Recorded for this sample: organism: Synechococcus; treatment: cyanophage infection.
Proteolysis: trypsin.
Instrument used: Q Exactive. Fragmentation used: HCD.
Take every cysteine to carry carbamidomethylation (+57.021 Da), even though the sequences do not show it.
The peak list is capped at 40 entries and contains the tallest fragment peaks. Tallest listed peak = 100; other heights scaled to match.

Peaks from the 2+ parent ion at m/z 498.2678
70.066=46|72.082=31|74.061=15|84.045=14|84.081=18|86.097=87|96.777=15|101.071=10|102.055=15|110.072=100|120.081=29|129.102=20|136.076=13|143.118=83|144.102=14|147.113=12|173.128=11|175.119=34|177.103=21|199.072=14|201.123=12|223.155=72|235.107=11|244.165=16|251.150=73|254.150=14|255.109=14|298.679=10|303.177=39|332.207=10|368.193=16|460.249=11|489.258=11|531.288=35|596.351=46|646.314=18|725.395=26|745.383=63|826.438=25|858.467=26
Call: HLVDLDGAR [0.99]
Modifications: none; Formula: C42H70N14O14; Calculated monoisotopic mass: 994.5196 Da; Error: +1.5 ppm; Intensity explained: 52%; Bond coverage: 6 of 8; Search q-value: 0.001; Precursor neutral mass: 994.521 Da; Order not fixed by the main ion series: L5-D6, G7-A8
Peak annotations: 175.119 = y1 | 303.177 = y3 | 531.288 = y5 | 646.314 = y6 | 745.383 = y7 | 858.467 = y8 | 251.150 = b2 | 332.207 = b3-H2O | 223.155 = a2 | 489.258 = p-H2O++ | 72.082 = immonium V | 86.097 = immonium L/I | 110.072 = immonium H